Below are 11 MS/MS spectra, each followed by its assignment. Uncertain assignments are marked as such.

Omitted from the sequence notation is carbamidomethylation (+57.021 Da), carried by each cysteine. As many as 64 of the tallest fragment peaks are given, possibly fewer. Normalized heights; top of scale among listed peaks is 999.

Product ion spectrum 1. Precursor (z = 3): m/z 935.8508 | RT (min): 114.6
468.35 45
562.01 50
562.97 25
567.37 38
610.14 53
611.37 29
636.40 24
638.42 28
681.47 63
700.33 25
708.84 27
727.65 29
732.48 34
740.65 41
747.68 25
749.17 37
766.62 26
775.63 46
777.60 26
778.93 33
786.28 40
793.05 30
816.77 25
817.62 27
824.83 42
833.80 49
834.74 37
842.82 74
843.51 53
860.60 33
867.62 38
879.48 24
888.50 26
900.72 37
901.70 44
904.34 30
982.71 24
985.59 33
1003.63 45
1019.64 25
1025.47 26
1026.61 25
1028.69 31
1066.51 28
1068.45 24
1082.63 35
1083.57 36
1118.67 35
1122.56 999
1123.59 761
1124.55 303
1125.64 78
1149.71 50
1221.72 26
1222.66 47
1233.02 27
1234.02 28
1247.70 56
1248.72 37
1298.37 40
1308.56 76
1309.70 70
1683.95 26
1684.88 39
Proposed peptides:
* GGK[Label:13C(6)15N(2)]PGLTIQAPQLEVSVPSANIEGLEGK[Label:13C(6)15N(2)] [very likely]
Protein's organism: Homo sapiens
Observed mass: 2804.531 Da
Marked peaks:
mz,ion
1122.56,y(11)
1123.59,y(11) isotope
1308.56,y(13)
1309.70,y(13) isotope
843.51,b(9)-17
867.62,y(8)
1083.57,b(22)^2
732.48,b(8)
860.60,b(9)
793.05,b(16)^2
1221.72,y(12)
1025.47,y(10)
1683.95,b(17)

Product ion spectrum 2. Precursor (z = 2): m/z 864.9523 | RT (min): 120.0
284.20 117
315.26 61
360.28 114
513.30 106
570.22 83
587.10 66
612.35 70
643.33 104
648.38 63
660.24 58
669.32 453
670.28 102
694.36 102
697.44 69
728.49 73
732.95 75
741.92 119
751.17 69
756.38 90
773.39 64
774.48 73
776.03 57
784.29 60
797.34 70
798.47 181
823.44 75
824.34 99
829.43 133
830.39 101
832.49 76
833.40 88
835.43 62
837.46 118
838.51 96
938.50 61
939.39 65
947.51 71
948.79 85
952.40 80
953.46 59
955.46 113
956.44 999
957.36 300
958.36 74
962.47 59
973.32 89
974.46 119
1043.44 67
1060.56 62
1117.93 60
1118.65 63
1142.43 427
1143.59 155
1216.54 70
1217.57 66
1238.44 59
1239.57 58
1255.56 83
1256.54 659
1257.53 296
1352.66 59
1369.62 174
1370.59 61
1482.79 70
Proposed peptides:
* FVLINWTGEGVNDVR[Label:13C(6)15N(4)] [near certain]
Protein's organism: Homo sapiens
Observed mass: 1727.890 Da
Marked peaks:
mz,ion
956.44,y(9)
1256.54,y(11)
669.32,y(6)
1142.43,y(10)
957.36,y(9) isotope
1257.53,y(11) isotope
798.47,y(7)
1369.62,y(12)
1143.59,y(10) isotope
741.92,y(13)^2
837.46,y(8)-18
284.20,y(2)
360.28,b(3)
513.30,y(4)
670.28,y(6) isotope
756.38,b(6)-17
570.22,b(5)-17
612.35,y(5)
1216.54,b(11)
1482.79,y(13)
1043.44,b(9)-17
1217.57,b(11) isotope
939.39,y(9)-17
773.39,b(6)
1060.56,b(9)
938.50,y(9)-18
1370.59,y(12) isotope
1352.66,y(12)-17

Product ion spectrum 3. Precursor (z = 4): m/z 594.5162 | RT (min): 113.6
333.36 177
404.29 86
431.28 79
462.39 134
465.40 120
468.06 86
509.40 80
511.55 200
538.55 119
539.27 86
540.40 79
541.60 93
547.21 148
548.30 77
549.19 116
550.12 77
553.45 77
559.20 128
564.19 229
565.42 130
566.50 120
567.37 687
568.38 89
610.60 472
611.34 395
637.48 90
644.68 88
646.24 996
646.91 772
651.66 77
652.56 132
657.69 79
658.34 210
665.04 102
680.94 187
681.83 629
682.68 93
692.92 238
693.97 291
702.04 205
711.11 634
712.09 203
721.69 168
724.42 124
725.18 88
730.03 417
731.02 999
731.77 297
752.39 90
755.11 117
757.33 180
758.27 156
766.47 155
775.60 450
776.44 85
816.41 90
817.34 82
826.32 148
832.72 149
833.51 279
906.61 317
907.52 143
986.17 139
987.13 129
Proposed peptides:
* NAFACFDEEASGFIHEDHLR[Label:13C(6)15N(4)] [near certain]
Protein's organism: Homo sapiens
Observed mass: 2374.036 Da
Marked peaks:
mz,ion
731.02,y(18)^3 or b(19)^3
646.24,y(11)^2
567.37,y(9)^2
711.11,y(12)^2 or b(6)
681.83,y(17)^3
610.60,y(10)^2
775.60,y(13)^2
906.61,y(15)^2
564.19,b(5)
826.32,b(7)
547.21,b(5)-17
465.40,y(7)^2
816.41,y(6)
404.29,b(4)
431.28,y(11)^3

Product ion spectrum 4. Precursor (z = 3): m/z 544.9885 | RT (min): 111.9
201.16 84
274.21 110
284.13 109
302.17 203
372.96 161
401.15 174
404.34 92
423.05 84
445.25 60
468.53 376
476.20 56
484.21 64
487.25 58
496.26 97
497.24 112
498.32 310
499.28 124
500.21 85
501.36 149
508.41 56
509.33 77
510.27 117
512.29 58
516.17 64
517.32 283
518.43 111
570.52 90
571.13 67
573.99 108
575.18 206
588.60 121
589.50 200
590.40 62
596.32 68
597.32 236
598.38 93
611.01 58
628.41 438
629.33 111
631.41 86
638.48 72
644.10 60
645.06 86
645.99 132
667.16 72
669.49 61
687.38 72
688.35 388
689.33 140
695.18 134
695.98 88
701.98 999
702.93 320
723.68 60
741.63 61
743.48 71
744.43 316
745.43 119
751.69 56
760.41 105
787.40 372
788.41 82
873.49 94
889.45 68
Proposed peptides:
* K[Label:2H(4)]SLAINEEFVSIFK[Label:2H(4)] [near certain]
Protein's organism: Homo sapiens
Observed mass: 1631.944 Da
Marked peaks:
mz,ion
744.43,y(6)
498.32,y(4)
517.32,b(5)
597.32,y(5)
745.43,y(6) isotope
518.43,b(5) isotope
760.41,b(7)
873.49,y(7)
598.38,y(5) isotope
404.34,b(4)
631.41,b(6)
889.45,b(8)
445.25,b(8)^2

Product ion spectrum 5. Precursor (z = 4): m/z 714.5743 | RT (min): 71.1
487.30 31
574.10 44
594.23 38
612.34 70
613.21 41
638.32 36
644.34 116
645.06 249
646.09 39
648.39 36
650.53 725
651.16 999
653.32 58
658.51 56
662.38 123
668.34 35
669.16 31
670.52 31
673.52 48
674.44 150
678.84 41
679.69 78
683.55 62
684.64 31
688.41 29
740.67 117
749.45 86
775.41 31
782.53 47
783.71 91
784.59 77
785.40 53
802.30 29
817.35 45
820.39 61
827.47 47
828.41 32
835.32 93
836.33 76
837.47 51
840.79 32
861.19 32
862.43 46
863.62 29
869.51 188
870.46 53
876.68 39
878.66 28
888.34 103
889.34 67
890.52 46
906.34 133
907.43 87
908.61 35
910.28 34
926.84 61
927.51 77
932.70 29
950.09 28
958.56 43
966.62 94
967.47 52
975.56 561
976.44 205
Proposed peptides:
* QVFESDEAPDGNSYQDDQDDLK[Label:13C(6)15N(2)]R[Label:13C(6)15N(4)]R[Label:13C(6)15N(4)] [near certain]
Protein's organism: Homo sapiens
Observed mass: 2854.268 Da
Marked peaks:
mz,ion
975.56,y(16)^2
869.51,y(14)^2
674.44,y(17)^3
906.34,b(8)
740.67,y(11)^2
888.34,b(8)-18
966.62,y(16)-18^2
835.32,b(7)
783.71,y(12)^2
907.43,b(8) isotope
958.56,y(7)

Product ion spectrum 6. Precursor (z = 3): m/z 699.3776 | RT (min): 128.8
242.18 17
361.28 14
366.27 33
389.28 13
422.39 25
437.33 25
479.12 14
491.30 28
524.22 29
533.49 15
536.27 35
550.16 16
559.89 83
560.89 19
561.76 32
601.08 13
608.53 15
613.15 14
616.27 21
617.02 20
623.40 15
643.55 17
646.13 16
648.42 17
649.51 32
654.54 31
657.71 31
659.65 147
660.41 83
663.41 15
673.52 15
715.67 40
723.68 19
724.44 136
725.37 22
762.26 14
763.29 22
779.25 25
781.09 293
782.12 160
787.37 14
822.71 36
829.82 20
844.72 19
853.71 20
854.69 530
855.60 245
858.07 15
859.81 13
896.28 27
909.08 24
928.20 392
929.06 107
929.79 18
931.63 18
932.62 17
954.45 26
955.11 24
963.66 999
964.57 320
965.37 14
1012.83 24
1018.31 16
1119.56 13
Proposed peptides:
* AVAFFLESIAM[Oxidation]HDIIAAEK[Label:2H(4)] [near certain]
Protein's organism: Homo sapiens
Observed mass: 2095.111 Da
Marked peaks:
mz,ion
963.66,y(17)^2
854.69,y(15)^2
928.20,y(16)^2
781.09,y(14)^2
659.65,y(12)^2
724.44,y(13)^2
559.89,y(10)^2
536.27,b(5)
649.51,b(6)
524.22,y(9)^2
422.39,y(4)
909.08,b(17)^2
763.29,y(7)
616.27,y(11)^2

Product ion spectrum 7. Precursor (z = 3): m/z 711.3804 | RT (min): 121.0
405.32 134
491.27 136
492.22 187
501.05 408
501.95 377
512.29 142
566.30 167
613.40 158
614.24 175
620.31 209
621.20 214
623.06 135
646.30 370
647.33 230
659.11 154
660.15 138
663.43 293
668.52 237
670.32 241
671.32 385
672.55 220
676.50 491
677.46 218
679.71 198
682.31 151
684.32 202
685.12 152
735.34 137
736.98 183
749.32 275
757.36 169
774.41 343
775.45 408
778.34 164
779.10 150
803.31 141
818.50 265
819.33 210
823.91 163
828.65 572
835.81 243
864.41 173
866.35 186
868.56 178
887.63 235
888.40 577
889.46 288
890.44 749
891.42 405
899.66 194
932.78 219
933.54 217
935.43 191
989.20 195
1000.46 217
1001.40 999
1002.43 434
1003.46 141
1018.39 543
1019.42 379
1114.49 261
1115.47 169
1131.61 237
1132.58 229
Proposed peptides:
* TR[Label:13C(6)15N(4)]PFFDNLLQDELQHLK[Label:13C(6)15N(2)] [near certain]
Protein's organism: Homo sapiens
Observed mass: 2131.119 Da
Marked peaks:
mz,ion
1001.40,b(8)
890.44,y(7)
888.40,b(7)
1018.39,y(8)
1002.43,b(8) isotope
775.45,y(6)
891.42,y(7) isotope
1019.42,y(8) isotope
646.30,y(5)
774.41,b(6)
889.46,b(7) isotope
1114.49,b(9)
1131.61,y(9)
932.78,b(15)^2 or y(15)^2
679.71,y(11)^2 or b(11)^2
492.22,b(8)-18^2 or y(12)^3
864.41,b(14)^2
1115.47,b(9) isotope
757.36,b(6)-17 or y(6)-18
566.30,y(9)^2
512.29,b(4)
623.06,y(10)^2
405.32,y(3)

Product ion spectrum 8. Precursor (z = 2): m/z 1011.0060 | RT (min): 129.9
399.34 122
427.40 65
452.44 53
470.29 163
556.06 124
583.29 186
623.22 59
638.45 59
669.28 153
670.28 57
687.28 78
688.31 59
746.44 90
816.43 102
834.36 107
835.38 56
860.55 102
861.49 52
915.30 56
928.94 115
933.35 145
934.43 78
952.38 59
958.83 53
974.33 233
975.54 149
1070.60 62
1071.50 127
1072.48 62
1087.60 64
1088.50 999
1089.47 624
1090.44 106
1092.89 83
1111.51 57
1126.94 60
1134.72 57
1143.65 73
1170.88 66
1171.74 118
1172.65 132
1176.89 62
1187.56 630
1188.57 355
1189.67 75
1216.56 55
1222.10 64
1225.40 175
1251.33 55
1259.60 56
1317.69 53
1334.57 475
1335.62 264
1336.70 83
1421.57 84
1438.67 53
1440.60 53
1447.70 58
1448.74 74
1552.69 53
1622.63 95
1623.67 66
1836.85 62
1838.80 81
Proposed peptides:
* EWEELFVNNNYLATIR[Label:13C(6)15N(4)] [near certain]
Protein's organism: Homo sapiens
Observed mass: 2019.997 Da
Marked peaks:
mz,ion
1088.50,y(9)
1187.56,y(10)
1089.47,y(9) isotope
1334.57,y(11)
1188.57,y(10) isotope
1335.62,y(11) isotope
974.33,y(8)
583.29,y(5)
470.29,y(4)
669.28,b(5)-18
933.35,b(7)
1071.50,y(9)-17
556.06,b(4)-18
399.34,y(3)
834.36,b(6)
860.55,y(7)
816.43,b(6)-18
1622.63,b(13)
746.44,y(6)
1421.57,b(11)-17
934.43,b(7) isotope
687.28,b(5)
1623.67,b(13) isotope
1836.85,b(15)
1070.60,y(9)-18
1072.48,y(9)-17 isotope
1447.70,y(12)
670.28,b(5)-18 isotope
915.30,b(7)-18
835.38,b(6) isotope
1438.67,b(11)
1317.69,y(11)-17
861.49,y(7) isotope

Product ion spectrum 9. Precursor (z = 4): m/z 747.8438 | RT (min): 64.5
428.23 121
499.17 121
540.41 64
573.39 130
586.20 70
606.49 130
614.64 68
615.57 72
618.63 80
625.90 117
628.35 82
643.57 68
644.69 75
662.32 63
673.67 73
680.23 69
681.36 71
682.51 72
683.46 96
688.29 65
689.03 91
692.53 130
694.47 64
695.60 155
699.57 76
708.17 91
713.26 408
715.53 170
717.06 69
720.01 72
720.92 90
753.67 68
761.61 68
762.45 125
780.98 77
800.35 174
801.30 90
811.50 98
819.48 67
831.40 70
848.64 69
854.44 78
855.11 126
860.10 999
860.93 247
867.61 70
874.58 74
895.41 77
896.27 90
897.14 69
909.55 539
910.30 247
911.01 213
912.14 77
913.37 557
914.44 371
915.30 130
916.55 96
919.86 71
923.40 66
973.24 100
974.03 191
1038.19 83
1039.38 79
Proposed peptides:
* FPDR[Label:13C(6)15N(4)]EENAVHSTEPVVQENGDEAGEGR[Label:13C(6)15N(4)] [near certain]
Protein's organism: Homo sapiens
Observed mass: 2987.346 Da
Marked peaks:
mz,ion
860.10,b(15)^2
909.55,b(16)^2
800.35,y(8)
428.23,y(4)
499.17,y(5)
801.30,y(8) isotope
1038.19,b(18)^2
628.35,y(6)

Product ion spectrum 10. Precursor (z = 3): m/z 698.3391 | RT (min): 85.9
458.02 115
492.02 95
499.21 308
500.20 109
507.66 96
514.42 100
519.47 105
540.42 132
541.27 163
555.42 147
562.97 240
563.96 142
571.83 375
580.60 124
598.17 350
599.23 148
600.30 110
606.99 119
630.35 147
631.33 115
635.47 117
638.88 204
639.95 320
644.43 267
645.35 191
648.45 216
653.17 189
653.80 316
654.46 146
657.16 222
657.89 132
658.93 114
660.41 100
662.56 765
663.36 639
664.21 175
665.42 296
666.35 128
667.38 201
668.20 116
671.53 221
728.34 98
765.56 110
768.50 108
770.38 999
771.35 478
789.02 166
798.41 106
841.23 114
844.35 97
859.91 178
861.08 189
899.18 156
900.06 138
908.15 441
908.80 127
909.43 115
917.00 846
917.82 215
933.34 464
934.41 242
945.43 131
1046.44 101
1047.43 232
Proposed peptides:
* LFTAHNNM[Oxidation]TNYATVWASK[Label:13C(6)15N(2)] [likely]
Observed mass: 2091.995 Da
Marked peaks:
mz,ion
770.38,y(7)
917.00,y(16)^2
662.56,b(11)^2
771.35,y(7) isotope
933.34,y(8)
598.17,y(5)
499.21,y(4)
934.41,y(8) isotope
1047.43,y(9)
648.45,y(11)^2
599.23,y(5) isotope
945.43,b(8)
580.60,b(10)^2
500.20,y(4) isotope
1046.44,b(9)

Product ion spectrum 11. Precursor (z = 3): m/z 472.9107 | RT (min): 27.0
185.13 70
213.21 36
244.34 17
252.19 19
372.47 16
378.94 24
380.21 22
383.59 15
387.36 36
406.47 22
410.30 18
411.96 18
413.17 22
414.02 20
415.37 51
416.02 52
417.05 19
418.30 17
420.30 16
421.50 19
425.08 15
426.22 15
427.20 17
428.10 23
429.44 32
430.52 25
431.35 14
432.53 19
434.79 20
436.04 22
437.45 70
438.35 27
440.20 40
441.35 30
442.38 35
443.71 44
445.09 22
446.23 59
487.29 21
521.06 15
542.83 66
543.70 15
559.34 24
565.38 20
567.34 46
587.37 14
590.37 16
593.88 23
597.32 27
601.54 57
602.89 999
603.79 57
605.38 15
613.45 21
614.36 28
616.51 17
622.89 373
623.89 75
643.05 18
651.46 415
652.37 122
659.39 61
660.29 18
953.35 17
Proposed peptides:
* VIACDGGGGALGHPK[Label:13C(6)15N(2)] [near certain]
Protein's organism: Homo sapiens
Observed mass: 1415.710 Da
Marked peaks:
mz,ion
602.89,y(13)^2
622.89,b(14)-18^2
185.13,a(2)
659.39,y(14)^2
446.23,y(4)
567.34,y(12)^2
213.21,b(2)
487.29,y(11)^2

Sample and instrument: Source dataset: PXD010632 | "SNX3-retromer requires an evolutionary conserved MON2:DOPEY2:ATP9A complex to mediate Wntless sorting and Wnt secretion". The sample under study is from Homo sapiens. The peptides come from proteins digested with trypsin. Recorded with CID fragmentation (instrument: LTQ Orbitrap Velos). Fragment m/z values are accurate only to about 0.5.